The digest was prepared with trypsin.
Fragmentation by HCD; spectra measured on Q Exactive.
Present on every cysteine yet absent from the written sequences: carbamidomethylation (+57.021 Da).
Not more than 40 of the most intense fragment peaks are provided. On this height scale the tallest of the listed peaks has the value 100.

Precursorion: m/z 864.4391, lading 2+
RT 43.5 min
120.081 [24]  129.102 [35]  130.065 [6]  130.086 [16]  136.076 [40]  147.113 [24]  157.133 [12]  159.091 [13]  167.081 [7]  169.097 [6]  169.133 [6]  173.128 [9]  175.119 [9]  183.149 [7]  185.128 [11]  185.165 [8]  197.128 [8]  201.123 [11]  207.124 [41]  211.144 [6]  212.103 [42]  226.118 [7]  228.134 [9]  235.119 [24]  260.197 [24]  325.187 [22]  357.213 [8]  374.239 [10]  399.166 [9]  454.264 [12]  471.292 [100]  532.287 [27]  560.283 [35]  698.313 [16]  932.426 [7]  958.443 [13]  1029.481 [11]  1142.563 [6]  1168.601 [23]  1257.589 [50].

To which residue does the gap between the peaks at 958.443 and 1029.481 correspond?
That is a gap of 71.038, so it matches alanine (A) (residue mass 71.037).

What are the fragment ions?
147.11 (y1 +K); 260.20 (y2 +L); 374.24 (y3 +N); 471.29 (y4 +P); 1168.60 (y10); 560.28 (b5); 958.44 (b8 +PWD); 1029.48 (b9 +A); 1142.56 (b10 +L); 1257.59 (b11 +D); 129.10 (y1-H2O); 130.09 (y1-NH3); 357.21 (y3-NH3); 454.26 (y4-NH3); 197.13 (a2); 532.29 (a5); 157.13 (AL-CO internal); 185.13 (AL internal); 207.12 (PH-CO internal); 212.10 (PN internal); 228.13 (NL internal); 235.12 (PH internal); 325.19 (PNL internal); 399.17 (PWD internal); 698.31 (PWDALD internal); 159.09 (imm(W))

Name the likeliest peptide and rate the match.
1. [Gln->pyro-Glu]-QLTPHPWDALDPNLK (almost certain, 99%)